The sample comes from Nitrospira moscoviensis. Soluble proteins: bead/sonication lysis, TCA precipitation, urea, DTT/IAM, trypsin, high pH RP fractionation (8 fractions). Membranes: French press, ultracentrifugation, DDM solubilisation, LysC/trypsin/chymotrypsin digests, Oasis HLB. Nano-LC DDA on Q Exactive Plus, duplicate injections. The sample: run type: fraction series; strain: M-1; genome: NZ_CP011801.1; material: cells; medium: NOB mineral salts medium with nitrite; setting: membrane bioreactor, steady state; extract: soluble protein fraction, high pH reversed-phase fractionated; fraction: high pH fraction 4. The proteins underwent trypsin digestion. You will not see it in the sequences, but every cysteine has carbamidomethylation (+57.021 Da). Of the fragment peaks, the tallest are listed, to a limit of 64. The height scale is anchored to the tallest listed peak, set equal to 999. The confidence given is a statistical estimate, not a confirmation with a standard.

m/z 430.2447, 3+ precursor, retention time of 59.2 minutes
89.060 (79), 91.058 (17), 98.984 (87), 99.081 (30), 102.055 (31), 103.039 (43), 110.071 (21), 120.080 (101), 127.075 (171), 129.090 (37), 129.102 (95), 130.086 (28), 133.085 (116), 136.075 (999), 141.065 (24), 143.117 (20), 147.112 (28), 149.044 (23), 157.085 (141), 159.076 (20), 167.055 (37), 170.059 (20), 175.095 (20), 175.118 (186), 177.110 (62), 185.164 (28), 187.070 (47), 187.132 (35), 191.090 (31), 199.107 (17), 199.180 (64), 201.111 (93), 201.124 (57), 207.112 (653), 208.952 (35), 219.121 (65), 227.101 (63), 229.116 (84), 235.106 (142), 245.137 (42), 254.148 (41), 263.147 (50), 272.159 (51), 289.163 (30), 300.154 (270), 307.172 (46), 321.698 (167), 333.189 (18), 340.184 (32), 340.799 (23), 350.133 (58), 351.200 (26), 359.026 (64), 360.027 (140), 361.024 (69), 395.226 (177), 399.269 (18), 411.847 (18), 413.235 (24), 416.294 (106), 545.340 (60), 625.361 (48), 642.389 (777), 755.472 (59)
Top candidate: AYADLIPELKR, 99%
Molecular formula: C59H97N15O17
Mass error: -5.0 ppm
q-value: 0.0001
From protein: Dihydroorotate dehydrogenase (pyrD, A0A0K2G972)
Residues: 80-90
Organism: Nitrospira moscoviensis
Assignments:
| m/z | ion |
|---|---|
| 175.12 | y(1) +R |
| 416.29 | y(3) +LK |
| 545.34 | y(4) +E |
| 642.39 | y(5) +P |
| 321.70 | y(5)^2 |
| 755.47 | y(6) +I |
| 235.11 | b(2) +AY |
| 399.27 | y(3)-17 |
| 625.36 | y(5)-17 |
| 207.11 | a(2) |
| 159.08 | AD-28 internal |
| 187.07 | AD internal |
| 199.11 | PE-28 internal |
| 201.12 | DL-28 internal |
| 227.10 | PE internal |
| 229.12 | DL internal |
| 300.15 | ADL internal |
| 340.18 | IPE internal |
| 350.13 | YAD internal |
| 413.24 | ADLI internal |
| 102.06 | imm. E |
| 136.08 | imm. Y |